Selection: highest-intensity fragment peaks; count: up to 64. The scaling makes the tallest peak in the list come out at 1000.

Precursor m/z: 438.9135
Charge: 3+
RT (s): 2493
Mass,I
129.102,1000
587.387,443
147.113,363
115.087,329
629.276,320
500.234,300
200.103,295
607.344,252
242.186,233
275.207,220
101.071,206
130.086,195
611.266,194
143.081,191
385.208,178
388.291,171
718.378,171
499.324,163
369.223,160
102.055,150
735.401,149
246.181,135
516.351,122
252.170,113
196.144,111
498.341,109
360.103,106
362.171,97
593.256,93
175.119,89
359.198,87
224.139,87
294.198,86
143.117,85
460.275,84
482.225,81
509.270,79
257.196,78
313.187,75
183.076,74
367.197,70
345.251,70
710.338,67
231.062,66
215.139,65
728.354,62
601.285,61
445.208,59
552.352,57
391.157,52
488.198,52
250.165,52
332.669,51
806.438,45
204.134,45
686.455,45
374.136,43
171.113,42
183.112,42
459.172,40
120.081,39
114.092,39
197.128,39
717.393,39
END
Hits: {"[Formyl]-LKDDEVAQLKK": "fairly confident"}
Mods: formylation on the N-terminus
Elemental formula: C57H99N15O20
Theoretical neutral mass: 1313.7191 Da
Bonds covered: 8 of 10
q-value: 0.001
Source protein: L-lactate dehydrogenase B chain (LDHB, P07195)
Measured neutral mass: 1313.719 Da
Fragment assignments: 101.07 [imm(Q)], 102.06 [imm(E)], 114.09 [a1], 129.10 [y1-H2O], 130.09 [y1-NH3], 143.12 [VA-CO internal], 147.11 [y1], 171.11 [VA internal], 200.10 [AQ internal], 231.06 [DD internal], 242.19 [a2], 250.17 [y4-NH3^2], 252.17 [b2-H2O], 257.20 [y2-H2O], 275.21 [y2], 294.20 [y5^2], 313.19 [AQL internal], 360.10 [DDE internal], 367.20 [b3-H2O], 385.21 [b3], 388.29 [y3], 459.17 [DDEV internal], 482.23 [b4-H2O], 488.20 [KDDE internal], 498.34 [y4-H2O], 499.32 [y4-NH3], 500.23 [b4], 516.35 [y4], 587.39 [y5], 601.29 [a5], 611.27 [b5-H2O], 629.28 [b5], 686.46 [y6], 710.34 [b6-H2O]

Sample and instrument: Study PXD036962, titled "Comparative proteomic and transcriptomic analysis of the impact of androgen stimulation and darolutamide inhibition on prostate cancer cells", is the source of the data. Sample source (organism): Homo sapiens. The sample: strain: VCaP; material: prostate cancer cell line. The proteins were cleaved with trypsin. Fragmentation by HCD; spectra measured on Q Exactive Plus.